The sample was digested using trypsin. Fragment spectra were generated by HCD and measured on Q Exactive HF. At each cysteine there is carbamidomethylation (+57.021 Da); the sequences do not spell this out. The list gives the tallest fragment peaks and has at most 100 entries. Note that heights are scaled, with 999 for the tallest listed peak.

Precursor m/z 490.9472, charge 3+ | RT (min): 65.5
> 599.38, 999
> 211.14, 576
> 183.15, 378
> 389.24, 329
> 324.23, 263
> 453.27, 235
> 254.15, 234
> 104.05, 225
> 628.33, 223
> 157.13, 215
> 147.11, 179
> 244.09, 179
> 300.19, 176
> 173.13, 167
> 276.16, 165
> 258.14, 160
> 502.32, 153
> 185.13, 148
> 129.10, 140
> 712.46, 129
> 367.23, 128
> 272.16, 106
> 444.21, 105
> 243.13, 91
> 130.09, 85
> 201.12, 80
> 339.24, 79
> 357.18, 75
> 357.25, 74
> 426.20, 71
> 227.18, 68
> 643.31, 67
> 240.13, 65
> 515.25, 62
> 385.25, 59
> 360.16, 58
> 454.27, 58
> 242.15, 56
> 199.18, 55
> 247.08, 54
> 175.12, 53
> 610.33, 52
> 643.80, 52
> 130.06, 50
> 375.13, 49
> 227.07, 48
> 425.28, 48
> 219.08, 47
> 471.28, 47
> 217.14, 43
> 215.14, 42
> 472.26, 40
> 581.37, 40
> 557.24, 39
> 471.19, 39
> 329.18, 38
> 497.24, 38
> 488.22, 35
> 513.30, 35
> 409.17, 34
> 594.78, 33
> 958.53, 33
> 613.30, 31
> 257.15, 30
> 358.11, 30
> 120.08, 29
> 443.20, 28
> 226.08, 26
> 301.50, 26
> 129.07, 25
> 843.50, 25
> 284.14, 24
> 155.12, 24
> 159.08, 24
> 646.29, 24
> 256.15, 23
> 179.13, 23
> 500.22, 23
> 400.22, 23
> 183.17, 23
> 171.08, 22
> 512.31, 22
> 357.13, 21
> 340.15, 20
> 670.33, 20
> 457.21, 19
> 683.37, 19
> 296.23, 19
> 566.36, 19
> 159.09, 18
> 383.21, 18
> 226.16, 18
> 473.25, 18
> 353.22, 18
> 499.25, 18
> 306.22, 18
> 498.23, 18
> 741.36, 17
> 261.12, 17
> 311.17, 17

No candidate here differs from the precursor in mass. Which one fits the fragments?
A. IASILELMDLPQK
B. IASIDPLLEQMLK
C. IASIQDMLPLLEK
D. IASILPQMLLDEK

Answer: C (IASIQDMLPLLEK).

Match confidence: firm
Peaks accounted for: imm(M) at 104.05, y1-H2O at 129.10, y1-NH3 at 130.09, y1 at 147.11, a2 at 157.13, int(AS) at 159.08, int(SI-CO) at 173.13, int(LP-CO) at 183.15, b2 at 185.13, int(LL-CO) at 199.18, int(SI) at 201.12, int(LP) at 211.14, int(LE-CO) at 215.14, int(DM-CO) at 219.08, int(LL) at 227.18, int(IQ) at 242.15, int(LE) at 243.13, int(QD) at 244.09, int(DM) at 247.08, b3-H2O at 254.15, y2-H2O at 258.14, b3 at 272.16, y2 at 276.16, y5++ at 300.19, int(SIQ-H2O) at 311.17, int(LPL) at 324.23, int(SIQ) at 329.18, int(IQD) at 357.18, a4 at 357.25, int(DML) at 360.16, b4-H2O at 367.23, int(QDM) at 375.13, b4 at 385.25, y3 at 389.24, int(ASIQ) at 400.22, int(SIQD) at 444.21, int(PLLE) at 453.27, int(DMLP) at 457.21, int(IQDM) at 488.22, y4 at 502.32, b5 at 513.30, y5-H2O at 581.37, y5 at 599.38, b6-H2O at 610.33, b6 at 628.33, y6 at 712.46, b7-H2O at 741.36, y7 at 843.50, y8 at 958.53